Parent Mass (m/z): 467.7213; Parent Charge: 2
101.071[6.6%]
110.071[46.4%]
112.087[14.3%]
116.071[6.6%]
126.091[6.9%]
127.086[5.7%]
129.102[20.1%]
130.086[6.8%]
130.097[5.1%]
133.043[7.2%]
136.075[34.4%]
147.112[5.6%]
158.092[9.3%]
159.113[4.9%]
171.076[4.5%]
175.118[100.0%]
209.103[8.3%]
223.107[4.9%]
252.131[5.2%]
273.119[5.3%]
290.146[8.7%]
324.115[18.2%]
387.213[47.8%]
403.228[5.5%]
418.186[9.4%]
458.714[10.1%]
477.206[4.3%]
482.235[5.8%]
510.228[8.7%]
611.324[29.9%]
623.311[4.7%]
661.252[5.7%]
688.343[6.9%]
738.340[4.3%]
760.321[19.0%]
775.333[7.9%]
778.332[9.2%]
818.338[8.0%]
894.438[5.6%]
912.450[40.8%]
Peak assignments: [(175.118, "y1 +R"), (290.146, "y2 +D"), (403.228, "y3 +L"), (611.324, "y5 +AH"), (418.186, "y7^2 +SD[Cation:Na]"), (324.115, "b3 +VSD[Cation:Na]"), (760.321, "b7"), (158.092, "y1-NH3"), (273.119, "y2-NH3"), (818.338, "y7-NH3"), (159.113, "a2"), (458.714, "precursor-H2O^2"), (209.103, "int AH"), (110.071, "immonium H"), (112.087, "immonium R-NH3")]
Candidates, best first:
  VSDAHLDR plus a sodium ion in place of a proton (+21.982 Da), site not determined, very likely

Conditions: Organism(s): Rattus norvegicus. The protein sample was treated with trypsin for digestion.